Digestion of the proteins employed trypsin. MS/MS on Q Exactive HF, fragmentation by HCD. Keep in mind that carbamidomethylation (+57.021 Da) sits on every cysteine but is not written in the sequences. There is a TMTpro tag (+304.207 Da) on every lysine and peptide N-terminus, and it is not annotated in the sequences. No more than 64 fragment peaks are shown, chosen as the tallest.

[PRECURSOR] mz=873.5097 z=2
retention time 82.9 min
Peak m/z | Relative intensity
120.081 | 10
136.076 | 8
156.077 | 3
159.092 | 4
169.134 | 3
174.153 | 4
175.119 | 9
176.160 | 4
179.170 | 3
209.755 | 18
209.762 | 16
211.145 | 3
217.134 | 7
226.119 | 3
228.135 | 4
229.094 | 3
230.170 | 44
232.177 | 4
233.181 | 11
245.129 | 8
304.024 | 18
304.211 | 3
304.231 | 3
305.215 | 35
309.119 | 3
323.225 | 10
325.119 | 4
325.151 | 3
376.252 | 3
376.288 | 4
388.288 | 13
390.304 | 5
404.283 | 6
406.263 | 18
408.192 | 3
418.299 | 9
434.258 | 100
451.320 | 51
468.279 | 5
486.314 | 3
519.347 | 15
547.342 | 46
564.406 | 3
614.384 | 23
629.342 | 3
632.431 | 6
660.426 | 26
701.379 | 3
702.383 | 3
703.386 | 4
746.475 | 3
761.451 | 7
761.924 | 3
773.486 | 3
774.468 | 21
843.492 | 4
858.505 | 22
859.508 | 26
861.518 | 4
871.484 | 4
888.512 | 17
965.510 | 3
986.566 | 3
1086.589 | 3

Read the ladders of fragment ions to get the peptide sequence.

The precursor appears at m/z 873.5097 with charge 2+; its neutral mass is 1745.005 Da.

The y ions, taken from the C-terminus, build up from water plus a proton (19.018):
y1 451.320: +432.302 = K(+304.21)
y2 614.384: +163.064 = Y
y3 761.451: +147.067 = F
y4 858.505: +97.054 = P
y6 1086.589: +228.084 = possibly M + P, or N + N (order not shown)
Final y -> MH+: 659.42 = a stretch of undetermined residues

b series (read from the N-terminus; start 1.007, a proton):
b1 434.258: +433.251 = E with the terminal +304.21
b2 547.342: +113.084 = L/I
b3 660.426: +113.084 = L/I
b4 774.468: +114.042 = N
b5 888.512: +114.044 = N

The peptide in the match is EIINNPFYK, at 1745.001 Da by calculation. The ladders do not distinguish L from I.

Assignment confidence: 99%
Ions assigned: {"451.320": "y1", "614.384": "y2", "761.451": "y3", "858.505": "y4", "1086.589": "y6", "434.258": "b1", "547.342": "b2", "660.426": "b3", "774.468": "b4", "888.512": "b5", "871.484": "b5-17", "406.263": "a1", "519.347": "a2", "632.431": "a3", "746.475": "a4", "217.134": "internal PF-28", "228.135": "internal IN", "229.094": "internal NN", "245.129": "internal PF", "408.192": "internal PFY", "120.081": "Imm-F", "136.076": "Imm-Y", "305.215": "whole tag"}